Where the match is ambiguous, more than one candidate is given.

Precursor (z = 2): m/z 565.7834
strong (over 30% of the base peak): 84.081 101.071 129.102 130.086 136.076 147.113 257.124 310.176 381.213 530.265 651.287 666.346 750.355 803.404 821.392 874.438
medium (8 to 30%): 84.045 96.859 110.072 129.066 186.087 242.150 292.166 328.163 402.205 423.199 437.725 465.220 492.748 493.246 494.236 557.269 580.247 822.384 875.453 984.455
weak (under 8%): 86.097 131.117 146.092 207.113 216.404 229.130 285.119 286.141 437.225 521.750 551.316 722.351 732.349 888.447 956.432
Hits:
1. AGQAHDAVAYK | 99%
Mods: none
Theoretical neutral mass: 1129.5516 Da
Intensity explained: 89%
Cleavages seen: 10 of 10
Precursor neutral mass: 1129.552 Da
Stretches of unproven order: none
Assignments:
ion	m/z
immonium Q-17	84.05
immonium K-17	84.08
a2	101.07
immonium H	110.07
b2	129.07
y1-18	129.10
y1-17	130.09
immonium Y	136.08
y1	147.11
int GQ	186.09
a3	229.13
int AVA	242.15
b3	257.12
int DAV	286.14
y2-18	292.17
y2	310.18
b4	328.16
y3	381.21
y7^2	402.21
int HDAV	423.20
a5	437.23
y8^2	437.73
b5	465.22
y9-18^2	492.75
y10-17^2	521.75
y10^2	530.27
y5	551.32
precursor-17^2	557.27
b6	580.25
b7	651.29
y6	666.35
b8-18	732.35
b8	750.36
y7	803.40
b9	821.39
y8	874.44
b10	984.46

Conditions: The sample material stems from Pseudomonas aeruginosa PAO1. Experimental condition: strain: PAO1; material: cell lysate; medium: iron-starvation medium. The enzyme used for digestion was trypsin. Spectrometer: Q Exactive.